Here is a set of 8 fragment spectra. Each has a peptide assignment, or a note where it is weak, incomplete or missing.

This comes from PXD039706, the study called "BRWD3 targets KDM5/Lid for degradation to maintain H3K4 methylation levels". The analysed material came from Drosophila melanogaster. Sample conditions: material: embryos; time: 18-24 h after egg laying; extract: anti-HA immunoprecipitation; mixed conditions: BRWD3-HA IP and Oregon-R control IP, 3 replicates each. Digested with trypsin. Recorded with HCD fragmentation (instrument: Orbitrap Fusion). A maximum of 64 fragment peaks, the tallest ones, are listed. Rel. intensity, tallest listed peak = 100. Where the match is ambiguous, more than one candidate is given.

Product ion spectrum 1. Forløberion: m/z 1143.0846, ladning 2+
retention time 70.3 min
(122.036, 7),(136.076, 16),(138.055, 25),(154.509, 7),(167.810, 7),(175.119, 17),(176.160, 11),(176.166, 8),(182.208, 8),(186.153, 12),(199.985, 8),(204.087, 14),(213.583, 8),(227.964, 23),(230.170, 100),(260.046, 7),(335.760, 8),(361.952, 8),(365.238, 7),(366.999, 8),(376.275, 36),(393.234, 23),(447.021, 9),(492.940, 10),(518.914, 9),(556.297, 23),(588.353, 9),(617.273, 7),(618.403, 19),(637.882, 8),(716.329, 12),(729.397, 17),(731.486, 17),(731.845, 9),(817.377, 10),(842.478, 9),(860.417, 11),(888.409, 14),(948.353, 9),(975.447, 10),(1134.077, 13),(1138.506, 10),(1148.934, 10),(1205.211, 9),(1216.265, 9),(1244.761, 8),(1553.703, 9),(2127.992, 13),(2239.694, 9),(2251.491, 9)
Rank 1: (+229.16)-YYC(+57.02)TASYANTEILEK(+229.16) at M+1
Estimated confidence: 0.99
Modified residues: a TMT 6/10/11-plex tag on the N-terminus, carbamidomethylation on C3 and a TMT 6/10/11-plex tag on K15
Calculated monoisotopic mass: 2283.1499 Da
Observed mass: 2284.155 Da (M+1 peak)
Stretches of unproven order: A8-E11, L13-E14
Ions assigned:
* 136.076 = imm(Y)
* 230.170 = whole tag
* 365.238 = a(1)
* 376.275 = y(1)
* 393.234 = b(1)
* 556.297 = b(2)
* 618.403 = y(3)
* 716.329 = b(3)
* 731.486 = y(4)
* 817.377 = b(4)
* 860.417 = a(5)
* 888.409 = b(5)
* 975.447 = b(6)
* 1134.077 = precursor-NH3^2+
* 1138.506 = b(7)

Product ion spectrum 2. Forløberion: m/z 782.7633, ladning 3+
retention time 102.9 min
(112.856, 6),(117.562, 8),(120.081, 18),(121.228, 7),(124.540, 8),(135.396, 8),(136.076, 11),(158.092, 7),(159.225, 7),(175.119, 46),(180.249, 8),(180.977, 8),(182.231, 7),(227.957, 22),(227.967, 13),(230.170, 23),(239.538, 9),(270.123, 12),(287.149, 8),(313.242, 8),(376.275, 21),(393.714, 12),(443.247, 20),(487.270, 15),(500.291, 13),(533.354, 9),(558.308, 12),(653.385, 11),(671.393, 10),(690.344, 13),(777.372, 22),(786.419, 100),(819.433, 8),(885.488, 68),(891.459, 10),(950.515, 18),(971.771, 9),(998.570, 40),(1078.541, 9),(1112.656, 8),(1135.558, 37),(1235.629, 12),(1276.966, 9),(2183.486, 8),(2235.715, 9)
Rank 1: (+229.16)-QEAIDVLLVGSTLSSELADR at M+1
Estimated confidence: 0.99
Modified residues: a TMT 6/10/11-plex tag on the N-terminus
Calculated monoisotopic mass: 2344.2689 Da
Observed mass: 2345.268 Da (M+1 peak)
Stretches of unproven order: Q1-E2, L8-V9, S11-L13, S15-D19
Ions assigned:
* 158.092 = y(1)-NH3
* 175.119 = y(1)
* 230.170 = whole tag
* 487.270 = b(2)
* 558.308 = b(3)
* 653.385 = b(4)-H2O
* 671.393 = b(4)
* 690.344 = y(6)
* 777.372 = y(7)
* 786.419 = b(5)
* 885.488 = b(6)
* 998.570 = b(7)
* 1078.541 = y(10)
* 1135.558 = y(11)

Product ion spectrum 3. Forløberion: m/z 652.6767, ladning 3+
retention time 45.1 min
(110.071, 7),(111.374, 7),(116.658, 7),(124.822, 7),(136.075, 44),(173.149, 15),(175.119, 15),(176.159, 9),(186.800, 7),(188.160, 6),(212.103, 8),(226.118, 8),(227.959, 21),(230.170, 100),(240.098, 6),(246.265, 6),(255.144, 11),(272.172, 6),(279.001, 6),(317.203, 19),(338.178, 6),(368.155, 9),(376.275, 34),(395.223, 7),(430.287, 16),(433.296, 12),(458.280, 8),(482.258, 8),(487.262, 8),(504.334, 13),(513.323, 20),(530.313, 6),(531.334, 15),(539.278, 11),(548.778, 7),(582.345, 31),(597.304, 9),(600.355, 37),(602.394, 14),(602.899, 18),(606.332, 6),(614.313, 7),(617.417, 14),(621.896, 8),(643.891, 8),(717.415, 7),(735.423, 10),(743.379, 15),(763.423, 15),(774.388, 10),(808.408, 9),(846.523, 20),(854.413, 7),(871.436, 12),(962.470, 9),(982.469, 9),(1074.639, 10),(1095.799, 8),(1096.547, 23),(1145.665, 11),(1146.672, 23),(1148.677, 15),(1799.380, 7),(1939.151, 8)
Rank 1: (+229.16)-SPVSYPPQQQQQSPR
Estimated confidence: 0.99
Modified residues: a TMT 6/10/11-plex tag on the N-terminus
Calculated monoisotopic mass: 1955.0064 Da
Observed mass: 1955.008 Da
Stretches of unproven order: P2-V3, P7-Q8, Q12-S13
Ions assigned:
* 136.075 = imm(Y)
* 175.119 = y(1)
* 230.170 = whole tag
* 255.144 = y(2)-NH3
* 272.172 = y(2)
* 317.203 = b(1)
* 487.262 = y(4)
* 513.323 = b(3)
* 548.778 = y(9)^2+
* 582.345 = b(4)-H2O
* 597.304 = y(10)^2+
* 600.355 = b(4)
* 735.423 = a(5)
* 743.379 = y(6)
* 763.423 = b(5)
* 854.413 = y(7)-NH3
* 871.436 = y(7)
* 982.469 = y(8)-NH3
* 1096.547 = y(9)

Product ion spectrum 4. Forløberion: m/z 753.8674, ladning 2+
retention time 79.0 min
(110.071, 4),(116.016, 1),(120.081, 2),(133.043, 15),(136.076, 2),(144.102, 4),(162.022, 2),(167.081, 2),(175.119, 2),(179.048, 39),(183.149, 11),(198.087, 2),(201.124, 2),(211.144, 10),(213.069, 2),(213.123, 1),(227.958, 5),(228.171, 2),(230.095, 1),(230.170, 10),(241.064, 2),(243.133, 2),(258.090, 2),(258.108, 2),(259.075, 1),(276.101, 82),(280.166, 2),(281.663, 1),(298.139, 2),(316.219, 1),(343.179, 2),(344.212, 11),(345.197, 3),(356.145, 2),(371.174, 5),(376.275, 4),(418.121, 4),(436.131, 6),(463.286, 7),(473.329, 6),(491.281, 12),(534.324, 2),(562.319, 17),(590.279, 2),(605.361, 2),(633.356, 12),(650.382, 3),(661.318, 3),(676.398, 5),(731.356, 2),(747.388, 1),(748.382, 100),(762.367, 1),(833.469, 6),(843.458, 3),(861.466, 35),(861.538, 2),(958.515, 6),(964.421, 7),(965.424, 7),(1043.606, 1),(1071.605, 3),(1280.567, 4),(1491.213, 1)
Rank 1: (+229.16)-NFAADLPLC(+57.02)PC(+57.02)
Estimated confidence: 0.99
Modified residues: a TMT 6/10/11-plex tag on the N-terminus, carbamidomethylation on C9 and carbamidomethylation on C11
Calculated monoisotopic mass: 1505.7210 Da
Observed mass: 1505.720 Da
Stretches of unproven order: none
Ions assigned:
* 120.081 = imm(F)
* 133.043 = imm(C(cam))
* 179.048 = y(1)
* 183.149 = internal-LP-CO
* 211.144 = internal-LP
* 230.170 = whole tag
* 258.090 = y(2)-H2O
* 258.108 = internal-AAD
* 276.101 = y(2)
* 316.219 = a(1)
* 344.212 = b(1)
* 371.174 = internal-PLC(+57.02)
* 418.121 = y(3)-H2O
* 436.131 = y(3)
* 463.286 = a(2)
* 491.281 = b(2)
* 534.324 = a(3)
* 562.319 = b(3)
* 605.361 = a(4)
* 633.356 = b(4)
* 731.356 = b(5)-NH3
* 748.382 = b(5)
* 833.469 = a(6)
* 843.458 = b(6)-H2O
* 861.466 = b(6)
* 958.515 = b(7)
* 1043.606 = a(8)
* 1071.605 = b(8)

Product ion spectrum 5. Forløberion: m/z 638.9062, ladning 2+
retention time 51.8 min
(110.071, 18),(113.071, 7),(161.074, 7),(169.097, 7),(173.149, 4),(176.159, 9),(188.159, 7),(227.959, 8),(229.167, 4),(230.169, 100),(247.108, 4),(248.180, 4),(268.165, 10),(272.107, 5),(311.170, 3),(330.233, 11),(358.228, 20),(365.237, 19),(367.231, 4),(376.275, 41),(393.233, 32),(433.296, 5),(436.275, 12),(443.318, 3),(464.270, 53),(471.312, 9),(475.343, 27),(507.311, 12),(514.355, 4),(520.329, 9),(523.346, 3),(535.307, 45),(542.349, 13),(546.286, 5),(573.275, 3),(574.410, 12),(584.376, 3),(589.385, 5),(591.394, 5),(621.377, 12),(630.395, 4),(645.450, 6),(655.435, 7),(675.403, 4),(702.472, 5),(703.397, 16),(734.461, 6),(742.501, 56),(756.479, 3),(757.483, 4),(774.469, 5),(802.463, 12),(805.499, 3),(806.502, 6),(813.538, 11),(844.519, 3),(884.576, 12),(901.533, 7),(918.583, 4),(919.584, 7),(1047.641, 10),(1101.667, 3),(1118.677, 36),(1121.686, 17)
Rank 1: (+229.16)-YAAPAVVK(+229.16)
Estimated confidence: 0.99
Modified residues: a TMT 6/10/11-plex tag on the N-terminus and a TMT 6/10/11-plex tag on K8
Calculated monoisotopic mass: 1275.7957 Da
Observed mass: 1275.798 Da
Stretches of unproven order: none
Ions assigned:
* 169.097 = internal-AP
* 230.169 = whole tag
* 268.165 = internal-PAV
* 311.170 = internal-AAPA
* 365.237 = a(1)
* 367.231 = internal-PAVV
* 376.275 = y(1)
* 393.233 = b(1)
* 436.275 = a(2)
* 464.270 = b(2)
* 475.343 = y(2)
* 507.311 = a(3)
* 535.307 = b(3)
* 574.410 = y(3)
* 630.395 = precursor-NH3^2+
* 645.450 = y(4)
* 675.403 = a(5)
* 703.397 = b(5)
* 742.501 = y(5)
* 774.469 = a(6)
* 802.463 = b(6)
* 813.538 = y(6)
* 884.576 = y(7)
* 901.533 = b(7)

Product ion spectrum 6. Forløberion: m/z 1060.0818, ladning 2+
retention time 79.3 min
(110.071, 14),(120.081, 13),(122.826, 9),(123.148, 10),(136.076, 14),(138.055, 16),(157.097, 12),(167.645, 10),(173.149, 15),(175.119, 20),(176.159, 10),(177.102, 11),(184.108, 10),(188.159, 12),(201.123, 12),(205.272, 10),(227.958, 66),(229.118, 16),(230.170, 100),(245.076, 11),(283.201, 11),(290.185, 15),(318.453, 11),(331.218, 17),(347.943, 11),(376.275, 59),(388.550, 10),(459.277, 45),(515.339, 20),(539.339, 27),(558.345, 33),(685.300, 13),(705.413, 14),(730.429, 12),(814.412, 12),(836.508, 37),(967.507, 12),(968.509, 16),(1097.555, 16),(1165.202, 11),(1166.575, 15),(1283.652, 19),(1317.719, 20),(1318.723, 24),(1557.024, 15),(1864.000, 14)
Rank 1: (+229.16)-TQVFFDESVPTVYK(+229.16) at M+1
Estimated confidence: 0.99
Modified residues: a TMT 6/10/11-plex tag on the N-terminus and a TMT 6/10/11-plex tag on K14
Calculated monoisotopic mass: 2117.1451 Da
Observed mass: 2118.149 Da (M+1 peak)
Stretches of unproven order: F5-D6, E7-V9, P10-V12
Ions assigned:
* 120.081 = imm(F)
* 136.076 = imm(Y)
* 230.170 = whole tag
* 331.218 = b(1)
* 376.275 = y(1)
* 459.277 = b(2)
* 539.339 = y(2)
* 558.345 = b(3)
* 705.413 = b(4)
* 836.508 = y(5)
* 967.507 = b(6)
* 968.509 = b(6) isotope

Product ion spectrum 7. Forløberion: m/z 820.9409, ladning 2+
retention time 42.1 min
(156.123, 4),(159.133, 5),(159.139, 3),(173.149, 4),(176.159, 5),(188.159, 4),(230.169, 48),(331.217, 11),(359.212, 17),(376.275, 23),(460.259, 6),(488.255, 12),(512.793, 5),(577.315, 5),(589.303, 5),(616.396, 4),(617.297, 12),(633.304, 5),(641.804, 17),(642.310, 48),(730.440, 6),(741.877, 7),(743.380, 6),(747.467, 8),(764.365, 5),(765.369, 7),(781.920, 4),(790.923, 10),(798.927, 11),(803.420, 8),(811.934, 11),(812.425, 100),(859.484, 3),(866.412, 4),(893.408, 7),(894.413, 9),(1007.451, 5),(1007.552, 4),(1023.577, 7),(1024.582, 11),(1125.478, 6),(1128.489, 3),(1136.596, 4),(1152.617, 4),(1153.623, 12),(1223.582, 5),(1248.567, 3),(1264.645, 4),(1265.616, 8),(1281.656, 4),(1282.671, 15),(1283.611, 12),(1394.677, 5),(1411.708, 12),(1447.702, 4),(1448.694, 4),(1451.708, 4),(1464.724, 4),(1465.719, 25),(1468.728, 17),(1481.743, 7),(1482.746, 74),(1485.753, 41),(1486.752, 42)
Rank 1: (+229.16)-EEEFENTRK(+229.16) at M+1
Estimated confidence: 0.99
Modified residues: a TMT 6/10/11-plex tag on the N-terminus and a TMT 6/10/11-plex tag on K9
Calculated monoisotopic mass: 1638.8619 Da
Observed mass: 1639.867 Da (M+1 peak)
Stretches of unproven order: T7-R8
Ions assigned:
* 230.169 = whole tag
* 331.217 = a(1)
* 359.212 = b(1)
* 376.275 = y(1)
* 460.259 = a(2)
* 488.255 = b(2)
* 589.303 = a(3)
* 616.396 = y(3)-NH3
* 617.297 = b(3)
* 730.440 = y(4)-NH3
* 747.467 = y(4)
* 764.365 = b(4)
* 765.369 = b(4) isotope
* 859.484 = y(5)-NH3
* 893.408 = b(5)
* 894.413 = b(5) isotope
* 1007.451 = b(6)
* 1023.577 = y(6)
* 1024.582 = y(6) isotope
* 1152.617 = y(7)
* 1153.623 = y(7) isotope
* 1264.645 = y(8)-NH3
* 1281.656 = y(8)

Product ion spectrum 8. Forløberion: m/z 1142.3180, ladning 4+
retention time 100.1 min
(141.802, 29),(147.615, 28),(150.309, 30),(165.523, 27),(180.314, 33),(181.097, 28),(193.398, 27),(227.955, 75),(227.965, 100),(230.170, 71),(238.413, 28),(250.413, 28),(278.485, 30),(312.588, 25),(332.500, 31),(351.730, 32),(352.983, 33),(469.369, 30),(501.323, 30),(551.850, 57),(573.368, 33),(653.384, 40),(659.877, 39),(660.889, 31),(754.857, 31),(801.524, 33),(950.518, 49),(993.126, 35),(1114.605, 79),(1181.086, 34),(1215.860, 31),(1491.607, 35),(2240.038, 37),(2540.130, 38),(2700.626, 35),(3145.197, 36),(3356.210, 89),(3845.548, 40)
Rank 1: (+229.16)-DK(+229.16)VSLTC(+57.02)M(+15.99)ITDFFPEDITVEWQWN(+0.98)GQPAENYK(+229.16)
Estimated confidence: 0.40
Runners-up: (+229.16)-DK(+229.16)VSLTC(+57.02)M(+15.99)ITDFFPEDITVEWQWNGQPAENYK(+229.16) at M+1 (0.05)
The 1 Da shift has two readings: isotope or deamidation.
Observed mass: 4565.243 Da
Ions assigned (top candidate):
* 230.170 = whole tag
* 351.730 = b(2)^2+
* 501.323 = b(5)^2+
* 551.850 = b(6)^2+
* 653.384 = y(3)
* 801.524 = b(3)
* 950.518 = y(6)